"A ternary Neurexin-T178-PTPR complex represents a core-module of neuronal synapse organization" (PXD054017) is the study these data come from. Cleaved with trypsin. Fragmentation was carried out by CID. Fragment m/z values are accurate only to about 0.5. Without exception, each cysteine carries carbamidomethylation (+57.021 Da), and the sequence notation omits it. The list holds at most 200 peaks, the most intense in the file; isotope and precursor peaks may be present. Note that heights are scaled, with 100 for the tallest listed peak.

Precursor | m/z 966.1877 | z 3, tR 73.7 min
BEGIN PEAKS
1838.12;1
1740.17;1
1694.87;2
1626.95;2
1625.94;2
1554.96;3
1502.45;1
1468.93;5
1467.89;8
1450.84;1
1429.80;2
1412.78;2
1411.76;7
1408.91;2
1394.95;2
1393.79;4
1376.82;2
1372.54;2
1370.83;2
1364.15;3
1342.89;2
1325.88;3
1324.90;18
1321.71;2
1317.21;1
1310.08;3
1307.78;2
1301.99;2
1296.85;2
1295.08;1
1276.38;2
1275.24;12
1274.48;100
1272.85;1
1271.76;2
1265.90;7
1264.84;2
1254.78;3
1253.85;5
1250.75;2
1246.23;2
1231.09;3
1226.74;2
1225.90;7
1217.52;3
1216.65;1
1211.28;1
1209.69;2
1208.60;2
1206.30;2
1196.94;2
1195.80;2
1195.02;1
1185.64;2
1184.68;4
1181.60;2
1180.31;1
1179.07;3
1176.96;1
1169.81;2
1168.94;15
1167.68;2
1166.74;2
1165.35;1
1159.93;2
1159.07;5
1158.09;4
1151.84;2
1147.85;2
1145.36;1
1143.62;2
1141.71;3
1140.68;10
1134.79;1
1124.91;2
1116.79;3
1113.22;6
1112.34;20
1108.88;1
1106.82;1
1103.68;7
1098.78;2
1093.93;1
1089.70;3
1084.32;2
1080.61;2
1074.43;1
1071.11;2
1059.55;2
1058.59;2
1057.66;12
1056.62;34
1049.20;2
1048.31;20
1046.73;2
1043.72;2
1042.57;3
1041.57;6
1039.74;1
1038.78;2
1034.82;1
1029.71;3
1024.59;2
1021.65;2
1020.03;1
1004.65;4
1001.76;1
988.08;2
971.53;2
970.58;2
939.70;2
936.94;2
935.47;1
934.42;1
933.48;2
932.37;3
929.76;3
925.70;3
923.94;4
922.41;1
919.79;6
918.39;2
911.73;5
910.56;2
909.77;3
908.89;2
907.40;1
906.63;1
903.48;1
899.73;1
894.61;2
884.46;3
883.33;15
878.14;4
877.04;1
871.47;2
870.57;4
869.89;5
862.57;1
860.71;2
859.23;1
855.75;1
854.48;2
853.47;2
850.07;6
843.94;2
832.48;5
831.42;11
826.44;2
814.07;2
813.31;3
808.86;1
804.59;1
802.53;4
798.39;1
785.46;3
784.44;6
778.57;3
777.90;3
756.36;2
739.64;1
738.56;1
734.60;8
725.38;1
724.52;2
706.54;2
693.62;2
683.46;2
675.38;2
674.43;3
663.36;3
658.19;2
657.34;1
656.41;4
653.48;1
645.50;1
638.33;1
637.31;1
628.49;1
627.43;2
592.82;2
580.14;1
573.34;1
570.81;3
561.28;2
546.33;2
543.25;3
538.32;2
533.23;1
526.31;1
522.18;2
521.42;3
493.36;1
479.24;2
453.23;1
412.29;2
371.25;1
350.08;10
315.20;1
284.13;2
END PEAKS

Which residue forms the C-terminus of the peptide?
It is lysine (K).

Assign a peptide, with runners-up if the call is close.
(pyro)-QHTPNLQSVAVLASPWKPQPAGAFQLK 0.99

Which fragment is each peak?
663.36 = y6; 831.42 = y8; 1056.62 = y10; 1184.68 = y11; 1467.89 = y13; 1554.96 = y14; 919.79 = y17²⁺; 1004.65 = y19²⁺; 1048.31 = y20²⁺; 1112.34 = y21²⁺; 1168.94 = y22²⁺; 1225.90 = y23²⁺; 1274.48 = y24²⁺; 1324.90 = y25²⁺; 350.08 = b3; 561.28 = b5; 674.43 = b6; 802.53 = b7; 1271.76 = b12; 1342.89 = b13; 1166.74 = y11-H2O; 1167.68 = y11-NH3; 543.25 = b5-H2O; 656.41 = b6-H2O; 784.44 = b7-H2O; 970.58 = b9-H2O; 1041.57 = b10-H2O; 1140.68 = b11-H2O; 734.60 = y7 or y13²⁺; 657.34 = b6-H2O isotope; 675.38 = b6 isotope; 832.48 = y8 isotope; 971.53 = b9-H2O isotope; 1057.66 = y10 isotope; 1141.71 = b11-H2O isotope; 1185.64 = y11 isotope; 1272.85 = b12 isotope; 1468.93 = y13 isotope

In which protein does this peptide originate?
RIKEN cDNA D430041D05 gene (D430041D05Rik, A0A2R8VKG2, Mus musculus), residues 1167 to 1193; the same sequence is also encoded elsewhere (other genes: 1).